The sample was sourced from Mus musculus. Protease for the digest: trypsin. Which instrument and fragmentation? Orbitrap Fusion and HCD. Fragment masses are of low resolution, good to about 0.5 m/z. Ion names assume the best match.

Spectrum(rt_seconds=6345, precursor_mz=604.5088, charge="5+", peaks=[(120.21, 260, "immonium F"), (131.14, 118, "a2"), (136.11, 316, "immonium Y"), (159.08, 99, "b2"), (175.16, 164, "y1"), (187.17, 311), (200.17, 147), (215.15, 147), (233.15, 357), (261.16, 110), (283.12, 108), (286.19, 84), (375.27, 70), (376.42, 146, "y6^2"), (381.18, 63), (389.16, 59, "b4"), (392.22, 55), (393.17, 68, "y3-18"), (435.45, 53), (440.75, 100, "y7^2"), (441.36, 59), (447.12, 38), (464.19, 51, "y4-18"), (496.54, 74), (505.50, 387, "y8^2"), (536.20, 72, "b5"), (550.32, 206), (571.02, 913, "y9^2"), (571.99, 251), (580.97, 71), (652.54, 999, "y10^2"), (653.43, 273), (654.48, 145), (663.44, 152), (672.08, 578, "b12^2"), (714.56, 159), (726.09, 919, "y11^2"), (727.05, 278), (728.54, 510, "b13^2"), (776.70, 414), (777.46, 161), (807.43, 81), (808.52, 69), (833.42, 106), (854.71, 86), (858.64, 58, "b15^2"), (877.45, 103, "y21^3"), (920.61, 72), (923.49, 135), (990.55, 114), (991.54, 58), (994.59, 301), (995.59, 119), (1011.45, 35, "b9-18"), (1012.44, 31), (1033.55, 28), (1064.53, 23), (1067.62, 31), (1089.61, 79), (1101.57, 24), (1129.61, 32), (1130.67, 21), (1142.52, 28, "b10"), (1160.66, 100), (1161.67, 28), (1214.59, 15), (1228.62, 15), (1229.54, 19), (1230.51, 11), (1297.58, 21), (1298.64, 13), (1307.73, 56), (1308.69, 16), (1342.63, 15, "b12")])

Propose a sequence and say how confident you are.
1. SADDFIDKHIAELIFYMEELRAHVR - 99%

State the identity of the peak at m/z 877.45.
Identity of m/z 877.45: y21^3 - the last 21 residues (FIDKHIAELIFYMEELRAHVR), charge 3+.